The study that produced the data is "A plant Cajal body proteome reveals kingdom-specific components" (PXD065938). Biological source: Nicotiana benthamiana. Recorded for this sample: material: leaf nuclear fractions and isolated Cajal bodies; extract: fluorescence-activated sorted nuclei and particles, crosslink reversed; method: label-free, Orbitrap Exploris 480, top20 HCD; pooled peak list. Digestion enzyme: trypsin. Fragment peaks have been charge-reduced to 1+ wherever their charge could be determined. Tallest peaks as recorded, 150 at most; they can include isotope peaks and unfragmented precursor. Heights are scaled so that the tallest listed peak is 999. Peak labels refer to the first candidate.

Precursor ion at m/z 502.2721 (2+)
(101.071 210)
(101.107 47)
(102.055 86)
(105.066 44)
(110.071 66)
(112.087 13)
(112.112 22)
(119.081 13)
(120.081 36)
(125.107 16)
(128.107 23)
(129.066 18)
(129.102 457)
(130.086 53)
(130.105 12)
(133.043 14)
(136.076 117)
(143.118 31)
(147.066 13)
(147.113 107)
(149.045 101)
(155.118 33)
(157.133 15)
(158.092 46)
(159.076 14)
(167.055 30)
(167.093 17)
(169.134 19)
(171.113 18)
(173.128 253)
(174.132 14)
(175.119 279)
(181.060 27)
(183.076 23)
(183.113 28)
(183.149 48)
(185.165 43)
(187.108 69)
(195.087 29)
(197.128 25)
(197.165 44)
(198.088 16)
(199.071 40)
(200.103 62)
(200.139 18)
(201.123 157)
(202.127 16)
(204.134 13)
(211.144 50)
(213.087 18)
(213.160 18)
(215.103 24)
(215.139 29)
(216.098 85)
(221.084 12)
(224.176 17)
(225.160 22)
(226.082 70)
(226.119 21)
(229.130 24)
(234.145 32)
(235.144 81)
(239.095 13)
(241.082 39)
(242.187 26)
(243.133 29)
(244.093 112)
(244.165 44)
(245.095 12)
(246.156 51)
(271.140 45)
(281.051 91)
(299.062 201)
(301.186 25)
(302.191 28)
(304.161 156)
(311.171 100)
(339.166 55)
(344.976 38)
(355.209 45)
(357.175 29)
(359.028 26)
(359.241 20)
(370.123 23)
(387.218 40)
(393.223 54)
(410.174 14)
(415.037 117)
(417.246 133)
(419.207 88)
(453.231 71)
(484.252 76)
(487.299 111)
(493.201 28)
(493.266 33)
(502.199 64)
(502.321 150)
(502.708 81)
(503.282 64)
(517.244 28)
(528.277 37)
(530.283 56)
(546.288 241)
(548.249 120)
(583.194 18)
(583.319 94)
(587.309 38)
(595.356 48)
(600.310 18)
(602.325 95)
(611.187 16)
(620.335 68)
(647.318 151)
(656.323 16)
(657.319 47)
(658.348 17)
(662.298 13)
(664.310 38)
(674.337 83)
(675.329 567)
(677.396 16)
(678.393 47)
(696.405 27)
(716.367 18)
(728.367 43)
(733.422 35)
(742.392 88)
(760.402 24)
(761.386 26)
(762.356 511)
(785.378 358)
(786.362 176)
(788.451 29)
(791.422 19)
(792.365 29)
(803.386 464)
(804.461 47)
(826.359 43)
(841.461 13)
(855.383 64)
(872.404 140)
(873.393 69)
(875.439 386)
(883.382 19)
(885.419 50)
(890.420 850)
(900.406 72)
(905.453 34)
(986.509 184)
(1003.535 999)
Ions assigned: 1003.535 -> p, 762.356 -> y6, 875.439 -> y7, 175.119 -> y1, 101.071 -> immonium Q, 487.299 -> y4, 602.325 -> y5, 246.156 -> y2, 101.107 -> a1, 158.092 -> y1-NH3, 493.266 -> p-H2O^2, 517.244 -> b4, 242.187 -> b2, 229.130 -> y2-NH3, 225.160 -> b2-NH3, 359.241 -> y3, 224.176 -> b2-H2O, 133.043 -> immonium C(cam), 112.087 -> immonium R-NH3
Sequence: KLC[+57.0215]DQLAR (0.90)
Elemental formula: C41H74N14O13S
Calculated monoisotopic mass: 1002.5280 Da
Precursor mass error: +1.6 ppm
Intensity explained: 24%
Cleavages seen: 7 of 7
Measured neutral mass: 1002.530 Da